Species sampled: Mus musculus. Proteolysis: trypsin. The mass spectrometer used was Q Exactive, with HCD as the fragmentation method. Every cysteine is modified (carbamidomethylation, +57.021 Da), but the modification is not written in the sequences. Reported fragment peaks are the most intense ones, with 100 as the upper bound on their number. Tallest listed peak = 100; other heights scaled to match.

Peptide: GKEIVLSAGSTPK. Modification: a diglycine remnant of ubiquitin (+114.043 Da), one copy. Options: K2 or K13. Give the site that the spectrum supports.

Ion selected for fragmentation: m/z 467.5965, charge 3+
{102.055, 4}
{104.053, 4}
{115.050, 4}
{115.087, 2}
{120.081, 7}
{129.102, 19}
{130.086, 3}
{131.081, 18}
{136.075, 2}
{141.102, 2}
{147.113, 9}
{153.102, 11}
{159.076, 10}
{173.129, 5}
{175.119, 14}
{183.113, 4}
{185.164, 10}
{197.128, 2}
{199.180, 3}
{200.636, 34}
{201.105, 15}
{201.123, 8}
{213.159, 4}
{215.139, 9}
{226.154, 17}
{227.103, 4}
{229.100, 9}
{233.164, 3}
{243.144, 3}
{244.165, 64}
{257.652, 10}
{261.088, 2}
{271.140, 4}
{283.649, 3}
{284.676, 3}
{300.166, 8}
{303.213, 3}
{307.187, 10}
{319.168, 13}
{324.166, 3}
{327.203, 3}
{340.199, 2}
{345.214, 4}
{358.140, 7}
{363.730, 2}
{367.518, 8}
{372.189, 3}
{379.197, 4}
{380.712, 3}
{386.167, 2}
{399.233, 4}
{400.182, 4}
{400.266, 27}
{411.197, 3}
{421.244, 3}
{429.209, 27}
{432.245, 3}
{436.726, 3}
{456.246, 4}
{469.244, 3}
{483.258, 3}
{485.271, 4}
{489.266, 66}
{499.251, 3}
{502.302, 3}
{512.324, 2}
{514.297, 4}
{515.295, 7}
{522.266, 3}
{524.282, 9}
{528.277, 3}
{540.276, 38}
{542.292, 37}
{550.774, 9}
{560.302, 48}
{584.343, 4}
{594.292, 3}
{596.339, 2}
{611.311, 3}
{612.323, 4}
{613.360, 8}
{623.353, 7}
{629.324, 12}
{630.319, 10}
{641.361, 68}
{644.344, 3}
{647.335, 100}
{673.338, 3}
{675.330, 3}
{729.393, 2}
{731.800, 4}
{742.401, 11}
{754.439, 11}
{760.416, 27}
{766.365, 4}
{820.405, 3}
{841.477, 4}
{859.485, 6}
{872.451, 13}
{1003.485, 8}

The residue carrying it is K2: GK(gg)EIVLSAGSTPK. Looking at y5 at 489.266, b5 at 641.361 and y7 at 647.335, the match is with K2, not with K13.

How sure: high
Fragment ions: 102.055 imm(E), 129.102 y1-H2O, 130.086 y1-NH3, 131.081 SA-CO internal, 147.113 y1, 159.076 SA internal, 173.129 LS-CO internal, 183.113 LS-H2O internal, 185.164 IV-CO internal, 201.123 LS internal, 213.159 IV internal, 226.154 y2-H2O, 244.165 y2, 300.166 b2, 327.203 y3-H2O, 345.214 y3, 372.189 K(gg)E internal, 380.712 y8^2+, 411.197 b3-H2O, 421.244 b7^2+, 429.209 b3, 432.245 y4, 485.271 b9^2+, 489.266 y5, 514.297 a4, 524.282 b4-H2O, 542.292 b4, 560.302 y6, 584.343 K(gg)EIV internal, 623.353 b5-H2O, 629.324 y7-H2O, 641.361 b5, 647.335 y7, 754.439 b6, 760.416 y8, 841.477 b7, 859.485 y9